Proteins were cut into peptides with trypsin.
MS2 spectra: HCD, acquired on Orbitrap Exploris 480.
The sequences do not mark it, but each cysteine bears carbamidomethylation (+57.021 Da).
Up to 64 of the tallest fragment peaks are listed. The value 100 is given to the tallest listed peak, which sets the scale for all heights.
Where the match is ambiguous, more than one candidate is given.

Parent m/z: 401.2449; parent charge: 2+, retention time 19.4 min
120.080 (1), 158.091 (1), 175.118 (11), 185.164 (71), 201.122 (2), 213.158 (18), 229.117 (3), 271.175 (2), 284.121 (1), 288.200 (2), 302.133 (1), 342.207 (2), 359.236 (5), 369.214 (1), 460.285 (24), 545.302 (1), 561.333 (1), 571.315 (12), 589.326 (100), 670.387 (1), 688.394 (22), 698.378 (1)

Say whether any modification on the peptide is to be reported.
Nope.

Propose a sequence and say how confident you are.
1. LVETALR | high, 99%

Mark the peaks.
158.091: y1-NH3, 175.118: y1, 185.164: a2, 201.122: internal VE-CO, 213.158: b2, 229.117: internal VE, 271.175: y2-NH3, 284.121: internal ETA-H2O, 288.200: y2, 302.133: internal ETA, 342.207: y3-NH3, 359.236: y3, 460.285: y4, 571.315: y5-H2O, 589.326: y5, 670.387: y6-H2O, 688.394: y6

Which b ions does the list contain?
b2.

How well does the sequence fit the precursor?
The error is -0.4 ppm, given a calculated m/z of 401.2451.

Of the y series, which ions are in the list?
y1, y2, y3, y4, y5 and y6.